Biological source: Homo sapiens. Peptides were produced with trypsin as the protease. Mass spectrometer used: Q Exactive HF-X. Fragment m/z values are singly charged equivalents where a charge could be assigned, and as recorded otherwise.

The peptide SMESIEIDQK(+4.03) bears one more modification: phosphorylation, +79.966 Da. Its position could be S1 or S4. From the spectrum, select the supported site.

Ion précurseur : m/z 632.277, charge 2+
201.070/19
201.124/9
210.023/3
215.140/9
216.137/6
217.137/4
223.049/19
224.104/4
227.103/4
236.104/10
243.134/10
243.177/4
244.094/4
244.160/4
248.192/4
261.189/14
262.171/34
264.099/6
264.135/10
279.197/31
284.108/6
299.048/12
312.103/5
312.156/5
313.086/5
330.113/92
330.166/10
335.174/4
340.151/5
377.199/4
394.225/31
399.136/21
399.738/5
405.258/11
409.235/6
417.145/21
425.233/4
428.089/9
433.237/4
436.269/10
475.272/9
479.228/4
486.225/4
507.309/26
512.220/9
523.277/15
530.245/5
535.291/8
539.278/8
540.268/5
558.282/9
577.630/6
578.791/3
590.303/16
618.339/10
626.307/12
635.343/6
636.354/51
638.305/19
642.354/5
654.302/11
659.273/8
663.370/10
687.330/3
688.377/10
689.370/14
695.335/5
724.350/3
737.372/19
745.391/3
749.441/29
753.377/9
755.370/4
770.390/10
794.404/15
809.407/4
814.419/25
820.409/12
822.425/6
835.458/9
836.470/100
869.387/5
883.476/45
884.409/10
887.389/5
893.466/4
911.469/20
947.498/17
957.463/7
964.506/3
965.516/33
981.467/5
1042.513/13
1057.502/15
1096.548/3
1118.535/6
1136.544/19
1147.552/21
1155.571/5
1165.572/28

The ions b2 at 299.048, y7 at 836.470 and y8 at 965.516 fit S1 and not S4. The peptide is S(+79.97)MESIEIDQK(+4.03), with the modification on S1.

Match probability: 99%
Fragment annotation:
| m/z | ion |
|---|---|
| 279.20 | y2 |
| 394.23 | y3 |
| 507.31 | y4 |
| 636.35 | y5 |
| 749.44 | y6 |
| 836.47 | y7 |
| 965.52 | y8 |
| 1096.55 | y9 |
| 299.05 | b2 |
| 428.09 | b3 |
| 261.19 | y2-H2O |
| 262.17 | y2-NH3 |
| 377.20 | y3-NH3 |
| 618.34 | y5-H2O |
| 947.50 | y8-H2O |
| 540.27 | y9-NH3(2+) |
| 201.07 | b2-H3PO4 |
| 330.11 | b3-H3PO4 |
| 417.15 | b4-H3PO4 |
| 659.27 | b6-H3PO4 |
| 887.39 | b8-H3PO4 |
| 201.12 | int. SI |
| 215.14 | int. IE-CO |
| 243.13 | int. IE |
| 244.09 | int. DQ |
| 312.16 | int. ESI-H2O |
| 330.17 | int. ESI |
| 486.23 | int. EIDQ |